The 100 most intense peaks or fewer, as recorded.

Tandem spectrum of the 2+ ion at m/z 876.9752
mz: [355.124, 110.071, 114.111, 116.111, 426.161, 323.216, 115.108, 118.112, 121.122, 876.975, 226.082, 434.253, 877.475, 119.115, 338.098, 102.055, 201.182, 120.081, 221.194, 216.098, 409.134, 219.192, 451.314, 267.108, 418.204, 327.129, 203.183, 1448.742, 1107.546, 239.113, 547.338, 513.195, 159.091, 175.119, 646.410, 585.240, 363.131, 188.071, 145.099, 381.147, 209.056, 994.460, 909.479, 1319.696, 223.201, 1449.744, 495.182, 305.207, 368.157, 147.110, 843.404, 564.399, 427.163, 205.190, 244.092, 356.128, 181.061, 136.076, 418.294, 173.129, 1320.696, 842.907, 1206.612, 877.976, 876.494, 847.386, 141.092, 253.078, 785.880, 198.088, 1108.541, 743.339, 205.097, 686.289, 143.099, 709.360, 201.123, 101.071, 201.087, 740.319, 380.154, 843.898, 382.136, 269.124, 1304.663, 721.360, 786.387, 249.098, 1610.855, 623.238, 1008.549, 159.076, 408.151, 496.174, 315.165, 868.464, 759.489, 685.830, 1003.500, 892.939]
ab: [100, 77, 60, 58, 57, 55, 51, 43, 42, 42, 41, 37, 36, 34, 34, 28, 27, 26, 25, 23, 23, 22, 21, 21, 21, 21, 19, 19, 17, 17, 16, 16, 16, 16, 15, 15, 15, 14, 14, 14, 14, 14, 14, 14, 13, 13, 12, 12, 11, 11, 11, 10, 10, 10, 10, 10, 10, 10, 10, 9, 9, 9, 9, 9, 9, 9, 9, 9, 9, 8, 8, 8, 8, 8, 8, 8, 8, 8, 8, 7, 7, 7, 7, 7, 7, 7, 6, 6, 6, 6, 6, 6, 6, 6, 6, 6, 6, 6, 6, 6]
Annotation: immonium E 102.055, tag reporter 114.111, tag reporter 115.108, tag reporter 116.111, tag reporter 118.112, tag reporter 119.115, tag reporter 121.122, y1 175.119, y3 418.204, b1 434.253, b2 547.338, b3 646.410, y6-NH3 743.339, b4 759.489, y7 847.386, parent-NH3++ 868.464, parent++ 876.975, parent++ iso1 877.475, parent++ iso2 877.976, y8 994.460, y9 1107.546, y9 iso1 1108.541, y10 1206.612, y11 1319.696, y11 iso1 1320.696
Candidate sequences:
- (itraq8)-ELVLFSNLDNER 90%
Monoisotopic mass: 1751.9361 Da | Mass error: -0.1 ppm | Explained intensity: 34% | Backbone bonds with an ion: 7 of 11 | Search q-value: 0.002 | From protein: DNA topoisomerase 2 (C7M84_004026, A0A3R7MIC9) | Residues: 704-715 | Order taken from the database: S6-D9, N10-E11

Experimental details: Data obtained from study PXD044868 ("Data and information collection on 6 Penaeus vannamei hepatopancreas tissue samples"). Taxonomy: Penaeus vannamei. Sample conditions: material: hepatopancreas; treatment: white spot syndrome virus infection; time: 12 h post infection. Digestion protease: trypsin. Source instrument: Q Exactive HF.